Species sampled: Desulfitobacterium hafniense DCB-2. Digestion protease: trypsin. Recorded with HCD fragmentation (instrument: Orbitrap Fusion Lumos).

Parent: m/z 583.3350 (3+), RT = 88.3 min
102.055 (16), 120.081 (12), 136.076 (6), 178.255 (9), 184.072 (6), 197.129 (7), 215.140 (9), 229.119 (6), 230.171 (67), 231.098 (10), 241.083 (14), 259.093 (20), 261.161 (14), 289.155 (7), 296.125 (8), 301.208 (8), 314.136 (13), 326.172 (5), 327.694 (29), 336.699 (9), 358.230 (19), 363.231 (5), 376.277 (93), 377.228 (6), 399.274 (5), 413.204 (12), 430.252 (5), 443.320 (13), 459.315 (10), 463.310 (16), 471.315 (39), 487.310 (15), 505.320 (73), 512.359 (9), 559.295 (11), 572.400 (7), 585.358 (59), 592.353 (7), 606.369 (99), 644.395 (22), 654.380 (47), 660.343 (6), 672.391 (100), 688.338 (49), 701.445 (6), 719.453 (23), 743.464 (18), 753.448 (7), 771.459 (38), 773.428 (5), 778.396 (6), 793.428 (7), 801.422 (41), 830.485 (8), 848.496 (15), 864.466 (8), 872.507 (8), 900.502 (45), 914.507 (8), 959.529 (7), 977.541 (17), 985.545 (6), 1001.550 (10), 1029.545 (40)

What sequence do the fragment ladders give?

Since the precursor at m/z 583.3350 has charge 3+, its neutral mass is 1746.983 Da.

y ions, from the C-terminus, starting at water plus a proton (19.018):
y1 376.277: +357.259 = K(+229.16)
y2 505.320: +129.043 = a mass that would fit E
y3 606.369: +101.049 = T
y4 719.453: +113.084 = L/I
y5 848.496: +129.043 = E
y6 977.541: +129.045 = E
The whole peptide (MH+) lies 770.45 above the last y ion, matching a gap, left open

Series: b; read from: N-terminus; start: a proton (1.007):
b1 301.208: +300.201 = A with the terminal +229.16
b2 358.230: +57.022 = G
b3 471.315: +113.085 = L/I
b4 585.358: +114.043 = N
b5 672.391: +87.033 = S
b6 771.459: +99.068 = V
b7 900.502: +129.043 = E
b8 1029.545: +129.043 = E

Combined: [+229.1629]-AGLNSVEELT[gap 129.043]K[+229.1629]. These steps give only the mass of each gap. L stands for leucine or isoleucine, which have the same mass.

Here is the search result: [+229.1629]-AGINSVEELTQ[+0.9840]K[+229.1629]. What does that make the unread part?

129.043 Da is Q[+0.9840], whose residues add up to 129.043.
The peptide's calculated mass is 1746.977 Da.

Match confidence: secure
Matched peaks:
m/z 102.055: Imm-E
m/z 197.129: LT-H2O internal
m/z 215.140: LT internal
m/z 229.119: VE internal
m/z 230.171: whole tag
m/z 231.098: TQ[+0.9840] internal
m/z 241.083: EE-H2O internal
m/z 259.093: EE internal
m/z 301.208: b1
m/z 358.230: b2
m/z 376.277: y1
m/z 443.320: a3
m/z 471.315: b3
m/z 487.310: y2-H2O
m/z 505.320: y2
m/z 585.358: b4
m/z 606.369: y3
m/z 644.395: a5
m/z 654.380: b5-H2O
m/z 672.391: b5
m/z 701.445: y4-H2O
m/z 719.453: y4
m/z 743.464: a6
m/z 753.448: b6-H2O
m/z 771.459: b6
m/z 830.485: y5-H2O
m/z 848.496: y5
m/z 872.507: a7
m/z 900.502: b7
m/z 959.529: y6-H2O
m/z 977.541: y6
m/z 1001.550: a8
m/z 1029.545: b8